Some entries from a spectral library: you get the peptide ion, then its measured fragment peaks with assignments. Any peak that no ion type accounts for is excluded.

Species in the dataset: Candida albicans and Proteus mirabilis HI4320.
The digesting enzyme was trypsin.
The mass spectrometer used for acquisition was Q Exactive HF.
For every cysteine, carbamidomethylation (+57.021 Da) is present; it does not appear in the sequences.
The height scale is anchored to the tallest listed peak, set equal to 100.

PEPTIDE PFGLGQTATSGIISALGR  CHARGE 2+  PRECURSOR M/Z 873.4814
[120.08,44] [imm. F]|[171.11,14] [int GL]|[175.12,27] [y1]|[217.13,83] [a2]|[228.13,55] [int GLG]|[245.13,32] [b2]|[302.15,100] [b3]|[387.24,38] [a4]
[415.23,15] [b4]|[503.29,27] [y5]|[616.38,16] [y6]|[786.49,16] [y8]|[974.56,56] [y10]|[1045.60,57] [y11]|[1146.64,43] [y12]|[1274.70,14] [y13]
[1331.74,45] [y14]|[1501.84,16] [y16]
Confidence: 0.99